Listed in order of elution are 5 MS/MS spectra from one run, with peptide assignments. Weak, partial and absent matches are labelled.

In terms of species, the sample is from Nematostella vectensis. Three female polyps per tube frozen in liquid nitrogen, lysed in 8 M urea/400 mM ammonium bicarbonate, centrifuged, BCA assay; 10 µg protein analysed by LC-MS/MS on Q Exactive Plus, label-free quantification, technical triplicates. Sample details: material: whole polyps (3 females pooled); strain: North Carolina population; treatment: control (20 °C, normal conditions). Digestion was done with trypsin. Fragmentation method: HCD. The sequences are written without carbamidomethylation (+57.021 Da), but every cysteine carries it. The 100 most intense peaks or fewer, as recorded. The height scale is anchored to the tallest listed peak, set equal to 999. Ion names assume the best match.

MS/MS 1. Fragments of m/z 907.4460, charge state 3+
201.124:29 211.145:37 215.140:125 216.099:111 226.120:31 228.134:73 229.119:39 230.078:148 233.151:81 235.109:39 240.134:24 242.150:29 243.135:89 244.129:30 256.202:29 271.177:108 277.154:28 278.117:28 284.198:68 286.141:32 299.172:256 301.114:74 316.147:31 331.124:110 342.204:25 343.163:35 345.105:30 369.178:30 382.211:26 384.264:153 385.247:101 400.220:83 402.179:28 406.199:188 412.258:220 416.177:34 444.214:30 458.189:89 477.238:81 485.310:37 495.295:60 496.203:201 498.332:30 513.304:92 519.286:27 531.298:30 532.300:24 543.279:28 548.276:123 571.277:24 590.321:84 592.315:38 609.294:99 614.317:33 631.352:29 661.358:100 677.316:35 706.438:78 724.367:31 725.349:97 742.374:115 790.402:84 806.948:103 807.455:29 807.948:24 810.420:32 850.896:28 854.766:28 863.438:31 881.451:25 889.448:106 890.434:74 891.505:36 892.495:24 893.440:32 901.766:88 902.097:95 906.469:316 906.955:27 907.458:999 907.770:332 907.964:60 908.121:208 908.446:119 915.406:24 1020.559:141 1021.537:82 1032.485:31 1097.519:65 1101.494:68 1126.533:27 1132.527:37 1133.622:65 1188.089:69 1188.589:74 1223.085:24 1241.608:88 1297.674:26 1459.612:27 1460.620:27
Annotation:
  631.352 y_5+
  891.505 y_7+ +FI
  1020.559 y_8+ +E
  1133.622 y_9+ +I
  810.420 y_13++
  854.766 y_22+++
  230.078 b_2+ +[Carbamyl]-DA
  301.114 b_3+ +A
  1101.494 b_10+
  1459.612 b_13+ +NED
  850.896 b_15++ +KI
  915.406 b_16++ +E
  614.317 y_5-NH3+
  901.766 parent-NH3+++
  902.097 parent-NH3+++ isotope
  1460.620 b_13+ isotope
Match: [Carbamyl]-DAAASEREIDNEDKIEFIQENLK
Assignment confidence: 0.35
Competing matches: anything else (confidence 0.65)

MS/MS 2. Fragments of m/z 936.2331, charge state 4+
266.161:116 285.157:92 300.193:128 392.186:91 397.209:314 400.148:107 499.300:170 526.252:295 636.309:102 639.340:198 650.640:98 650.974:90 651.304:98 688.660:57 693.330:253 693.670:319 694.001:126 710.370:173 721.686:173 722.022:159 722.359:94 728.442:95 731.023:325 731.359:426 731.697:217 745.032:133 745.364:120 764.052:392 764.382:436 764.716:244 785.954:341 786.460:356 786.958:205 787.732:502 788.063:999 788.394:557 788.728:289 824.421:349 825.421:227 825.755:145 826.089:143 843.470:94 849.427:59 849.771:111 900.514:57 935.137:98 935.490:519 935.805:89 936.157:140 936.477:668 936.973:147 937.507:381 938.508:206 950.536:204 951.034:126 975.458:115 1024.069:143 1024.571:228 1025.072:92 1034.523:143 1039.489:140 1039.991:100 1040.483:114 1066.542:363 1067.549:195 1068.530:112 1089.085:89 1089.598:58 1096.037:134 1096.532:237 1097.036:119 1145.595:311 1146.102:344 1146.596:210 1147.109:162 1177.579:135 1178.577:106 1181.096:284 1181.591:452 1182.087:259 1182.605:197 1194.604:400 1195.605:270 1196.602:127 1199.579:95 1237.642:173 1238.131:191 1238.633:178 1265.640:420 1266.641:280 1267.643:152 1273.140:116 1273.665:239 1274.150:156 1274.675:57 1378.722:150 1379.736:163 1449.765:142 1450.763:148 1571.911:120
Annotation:
  397.209 y_3+ +YSK
  526.252 y_4+ +E
  639.340 y_5+ +L
  710.370 y_6+ +A
  824.421 y_7+ +N
  1066.542 y_9+ +EL
  1194.604 y_10+ +Q
  1265.640 y_11+ +A
  1378.722 y_12+ +I
  1449.765 y_13+ +A
  266.161 b_2+ +KH
  1199.579 b_11+
  975.458 b_17++
  650.640 b_17+++
  1039.489 b_18++ +Q
  693.330 b_18+++
  1096.037 b_19++ +I
  731.023 b_19+++
  764.052 b_20+++ +V
  1181.096 b_21++ +A
  787.732 b_21+++
  1237.642 b_22++ +I
  1273.140 b_23++ +A
  1177.579 y_10-NH3+
  650.974 b_17+++ isotope
  651.304 b_17+++ 2nd isotope
  693.670 b_18+++ isotope
  694.001 b_18+++ 2nd isotope
  731.359 b_19+++ isotope
  731.697 b_19+++ 2nd isotope
  764.382 b_20+++ isotope
  764.716 b_20+++ 2nd isotope
  788.063 b_21+++ isotope
  788.394 b_21+++ 2nd isotope
  788.728 b_21+++ 3rd isotope
  825.421 y_7+ isotope
  1039.991 b_18++ isotope
  1067.549 y_9+ isotope
  1096.532 b_19++ isotope
  1097.036 b_19++ 2nd isotope
  1178.577 y_10-NH3+ isotope
  1181.591 b_21++ isotope
  1182.087 b_21++ 2nd isotope
  1195.605 y_10+ isotope
  1196.602 y_10+ 2nd isotope
  1266.641 y_11+ isotope
  1267.643 y_11+ 2nd isotope
  1379.736 y_12+ isotope
  1450.763 y_13+ isotope
Match: KHEAFESDLAAHQDRVDQIVAIAQELNALEYSK isolated at M+3
Assignment confidence: 0.90
Mods: none; Calculated monoisotopic mass: 3737.8649 Da

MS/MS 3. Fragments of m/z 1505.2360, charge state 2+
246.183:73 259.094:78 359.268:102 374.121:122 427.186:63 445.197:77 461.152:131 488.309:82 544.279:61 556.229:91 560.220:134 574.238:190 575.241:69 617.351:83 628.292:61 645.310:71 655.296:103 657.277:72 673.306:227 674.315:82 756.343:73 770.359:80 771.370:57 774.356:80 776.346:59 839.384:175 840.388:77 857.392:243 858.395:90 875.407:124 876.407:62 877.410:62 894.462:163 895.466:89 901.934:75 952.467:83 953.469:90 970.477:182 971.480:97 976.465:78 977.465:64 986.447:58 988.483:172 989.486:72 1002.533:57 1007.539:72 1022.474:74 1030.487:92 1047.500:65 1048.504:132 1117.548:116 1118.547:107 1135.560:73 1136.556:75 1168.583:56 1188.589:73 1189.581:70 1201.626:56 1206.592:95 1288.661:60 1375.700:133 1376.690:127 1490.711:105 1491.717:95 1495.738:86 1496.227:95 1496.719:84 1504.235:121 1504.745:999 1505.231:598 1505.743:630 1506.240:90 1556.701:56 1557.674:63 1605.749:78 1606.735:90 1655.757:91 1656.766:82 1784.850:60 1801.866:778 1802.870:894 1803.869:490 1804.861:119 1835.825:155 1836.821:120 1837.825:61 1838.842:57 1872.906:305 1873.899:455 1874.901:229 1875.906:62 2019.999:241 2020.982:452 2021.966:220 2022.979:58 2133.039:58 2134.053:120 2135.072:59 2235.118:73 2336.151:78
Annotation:
  246.183 y_2+ +VK
  359.268 y_3+ +L
  488.309 y_4+ +E
  617.351 y_5+ +E
  894.462 y_7+ +NY
  1007.539 y_8+ +I
  1201.626 y_10+ +GH
  1288.661 y_11+ +S
  1375.700 y_12+ +S
  1490.711 y_13+ +D
  1605.749 y_14+ +D
  1801.866 y_16+ +PV
  1872.906 y_17+ +A
  2019.999 y_18+ +F
  2133.039 y_19+ +L
  1117.548 y_20++ +T
  445.197 b_4+
  574.238 b_5+ +E
  673.306 b_6+ +V
  774.356 b_7+ +T
  875.407 b_8+ +T
  988.483 b_9+ +L
  1135.560 b_10+ +F
  1206.592 b_11+ +A
  427.186 b_4-H2O+
  556.229 b_5-H2O+
  655.296 b_6-H2O+
  756.343 b_7-H2O+
  857.392 b_8-H2O+
  970.477 b_9-H2O+
  1188.589 b_11-H2O+
  1048.504 b_20-H2O++
  645.310 a_6+
  1495.738 parent-NH3++
  1504.235 parent++
  259.094 internal-EE
  374.121 internal-DEE
  461.152 internal-SDEE
  575.241 b_5+ isotope
  674.315 b_6+ isotope
  858.395 b_8-H2O+ isotope
  876.407 b_8+ isotope
  877.410 b_8+ 2nd isotope
  895.466 y_7+ isotope
  971.480 b_9-H2O+ isotope
  989.486 b_9+ isotope
  1136.556 b_10+ isotope
  1491.717 y_13+ isotope
  1496.227 parent-NH3++ isotope
  1496.719 parent-NH3++ 2nd isotope
  1504.745 parent++ isotope
  1802.870 y_16+ isotope
  1803.869 y_16+ 2nd isotope
  1804.861 y_16+ 3rd isotope
  1873.899 y_17+ isotope
  1874.901 y_17+ 2nd isotope
  1875.906 y_17+ 3rd isotope
  2134.053 y_19+ isotope
  2135.072 y_19+ 2nd isotope
Match: LSDEEVTTLFAPVDDSSGHINYEELVK isolated at M+2
Assignment confidence: 0.99
Mods: none; Calculated monoisotopic mass: 3006.4346 Da

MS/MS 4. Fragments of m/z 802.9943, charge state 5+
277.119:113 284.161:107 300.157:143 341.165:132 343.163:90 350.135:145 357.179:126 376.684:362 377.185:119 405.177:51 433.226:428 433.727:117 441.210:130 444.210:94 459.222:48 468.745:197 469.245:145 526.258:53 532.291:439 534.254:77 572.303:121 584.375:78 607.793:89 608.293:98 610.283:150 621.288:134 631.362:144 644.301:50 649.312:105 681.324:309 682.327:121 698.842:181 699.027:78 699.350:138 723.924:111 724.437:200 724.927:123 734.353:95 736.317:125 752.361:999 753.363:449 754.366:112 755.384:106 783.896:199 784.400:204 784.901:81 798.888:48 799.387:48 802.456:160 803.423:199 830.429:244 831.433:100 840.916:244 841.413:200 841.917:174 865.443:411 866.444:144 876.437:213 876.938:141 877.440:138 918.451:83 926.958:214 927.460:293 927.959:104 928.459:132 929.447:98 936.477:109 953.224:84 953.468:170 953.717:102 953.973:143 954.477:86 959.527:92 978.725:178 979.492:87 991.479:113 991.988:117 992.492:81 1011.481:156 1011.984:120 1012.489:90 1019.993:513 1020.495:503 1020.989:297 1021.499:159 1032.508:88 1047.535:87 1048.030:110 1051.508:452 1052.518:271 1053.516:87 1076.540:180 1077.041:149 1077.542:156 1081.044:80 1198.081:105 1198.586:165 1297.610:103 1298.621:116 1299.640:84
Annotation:
  830.429 y_7+
  1297.610 y_11+
  649.312 y_11++
  698.842 y_12++ +V
  755.384 y_13++ +L
  783.896 y_14++ +G
  840.916 y_15++ +N
  876.437 y_16++ +A
  926.958 y_17++ +T
  991.479 y_18++ +E
  1019.993 y_19++ +G
  1076.540 y_20++ +L
  1198.081 y_22++ +NE
  610.283 b_5+
  681.324 b_6+ +A
  341.165 b_6++
  752.361 b_7+ +A
  376.684 b_7++
  865.443 b_8+ +I
  433.226 b_8++
  936.477 b_9+ +A
  468.745 b_9++
  1051.508 b_10+ +D
  526.258 b_10++
  607.793 b_11++ +Y
  918.451 y_17-NH3++
  1011.481 y_19-NH3++
  734.353 b_7-H2O+
  798.888 b_15-H2O++
  1298.621 b_25-NH3++
  300.157 internal-IAD
  343.163 internal-VNE
  350.135 internal-ADY
  357.179 internal-NEL
  444.210 internal-ETVN
  377.185 b_7++ isotope
  433.727 b_8++ isotope
  469.245 b_9++ isotope
  608.293 b_11++ isotope
  682.327 b_6+ isotope
  753.363 b_7+ isotope
  754.366 b_7+ 2nd isotope
  784.400 y_14++ isotope
  784.901 y_14++ 2nd isotope
  799.387 b_15-H2O++ isotope
  831.433 y_7+ isotope
  841.413 y_15++ isotope
  841.917 y_15++ 2nd isotope
  866.444 b_8+ isotope
  876.938 y_16++ isotope
  877.440 y_16++ 2nd isotope
  927.460 y_17++ isotope
  927.959 y_17++ 2nd isotope
  928.459 y_17++ 3rd isotope
  991.988 y_18++ isotope
  992.492 y_18++ 2nd isotope
  1011.984 y_19-NH3++ isotope
  1012.489 y_19-NH3++ 2nd isotope
  1020.495 y_19++ isotope
  1020.989 y_19++ 2nd isotope
  1021.499 y_19++ 3rd isotope
  1052.518 b_10+ isotope
  1053.516 b_10+ 2nd isotope
  1077.041 y_20++ isotope
  1077.542 y_20++ 2nd isotope
  1198.586 y_22++ isotope
Match: HETLEAAIADYAETVNELGETANGLVESNHPESEQIK isolated at M+2
Assignment confidence: 0.98
Mods: none; Calculated monoisotopic mass: 4007.8872 Da

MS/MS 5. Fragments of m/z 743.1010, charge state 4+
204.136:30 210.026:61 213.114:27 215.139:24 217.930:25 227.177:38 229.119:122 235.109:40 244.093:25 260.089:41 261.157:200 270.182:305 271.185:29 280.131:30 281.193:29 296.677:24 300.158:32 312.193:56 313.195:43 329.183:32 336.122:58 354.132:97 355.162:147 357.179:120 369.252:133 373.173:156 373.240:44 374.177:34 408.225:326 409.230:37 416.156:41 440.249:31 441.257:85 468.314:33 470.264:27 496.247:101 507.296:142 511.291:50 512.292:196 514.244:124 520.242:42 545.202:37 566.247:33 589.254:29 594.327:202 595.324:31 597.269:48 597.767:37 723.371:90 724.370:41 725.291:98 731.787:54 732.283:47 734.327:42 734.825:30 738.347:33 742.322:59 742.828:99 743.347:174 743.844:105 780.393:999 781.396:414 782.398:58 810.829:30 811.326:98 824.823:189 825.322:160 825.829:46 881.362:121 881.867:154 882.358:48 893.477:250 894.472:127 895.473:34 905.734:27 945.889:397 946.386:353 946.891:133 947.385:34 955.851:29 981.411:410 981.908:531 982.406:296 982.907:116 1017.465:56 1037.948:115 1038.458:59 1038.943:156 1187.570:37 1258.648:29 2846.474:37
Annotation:
  204.136 y_2+ +GK
  261.157 y_3+ +G
  408.225 y_4+ +F
  507.296 y_5+ +V
  594.327 y_6+ +S
  723.371 y_7+ +E
  780.393 y_8+ +G
  893.477 y_9+ +L
  416.156 b_3+ +YDH
  545.202 b_4+ +E
  731.787 b_11++
  824.823 b_12++ +W
  881.362 b_13++ +I
  945.889 b_14++ +E
  981.411 b_15++ +A
  1037.948 b_16++ +L
  227.177 internal-LL
  300.158 internal-LGE
  373.173 internal-GESV
  589.254 internal-MRDW
  374.177 internal-GESV isotope
  409.230 y_4+ isotope
  724.370 y_7+ isotope
  732.283 b_11++ isotope
  781.396 y_8+ isotope
  782.398 y_8+ 2nd isotope
  825.322 b_12++ isotope
  825.829 b_12++ 2nd isotope
  881.867 b_13++ isotope
  946.386 b_14++ isotope
  946.891 b_14++ 2nd isotope
  947.385 b_14++ 3rd isotope
  981.908 b_15++ isotope
  982.406 b_15++ 2nd isotope
  982.907 b_15++ 3rd isotope
  1038.458 b_16++ isotope
Match: YDHEQEEEMRDWIEALLGESVFGGK isolated at M+2
Assignment confidence: 0.99
Mods: none; Calculated monoisotopic mass: 2966.3393 Da